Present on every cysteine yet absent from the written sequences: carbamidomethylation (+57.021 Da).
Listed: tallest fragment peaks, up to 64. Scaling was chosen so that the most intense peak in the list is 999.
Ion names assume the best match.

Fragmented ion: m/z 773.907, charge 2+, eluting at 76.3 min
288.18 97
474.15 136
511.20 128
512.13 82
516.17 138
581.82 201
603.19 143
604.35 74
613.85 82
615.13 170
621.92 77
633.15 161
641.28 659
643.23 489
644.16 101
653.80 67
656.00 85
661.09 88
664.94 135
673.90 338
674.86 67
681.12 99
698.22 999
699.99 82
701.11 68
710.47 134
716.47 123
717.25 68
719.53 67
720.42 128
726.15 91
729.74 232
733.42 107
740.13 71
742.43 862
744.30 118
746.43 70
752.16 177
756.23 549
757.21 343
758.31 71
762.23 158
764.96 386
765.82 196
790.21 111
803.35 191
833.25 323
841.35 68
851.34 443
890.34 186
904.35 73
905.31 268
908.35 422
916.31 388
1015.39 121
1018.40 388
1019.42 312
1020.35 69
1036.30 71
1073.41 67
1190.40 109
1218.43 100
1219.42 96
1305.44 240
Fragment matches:
y2	288.18
y4	474.15
b5-H2O	511.20
y5	603.19
y5 M+1	604.35
a6	615.13
b6	643.23
b6 M+1	644.16
y12-H2O++	664.94
y12++	673.90
y6	716.47
b7-H2O	726.15
b7	744.30
p-H2O++	764.96
y7	803.35
y8	904.35
y9	1018.40
y9 M+1	1019.42
b10	1073.41
y11	1218.43
y11 M+1	1219.42
Leading candidate: SLQSINTSLEADLR
Certainty: high, 99%
Calculated monoisotopic mass: 1545.7999 Da; Explained intensity: 29%; Backbone bonds with an ion: 9 of 13; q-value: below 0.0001; Source protein: DNA recombination protein RmuC (rmuC, P0AG72); Observed mass: 1545.799 Da

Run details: Organism: Escherichia coli. Experimental condition: method: C18 nanoLC, Orbitrap Fusion Lumos, positive mode, DDA CID. Enzyme used for proteolysis: trypsin. Fragmentation was done with CID. Fragment masses are of low resolution, good to about 0.5 m/z.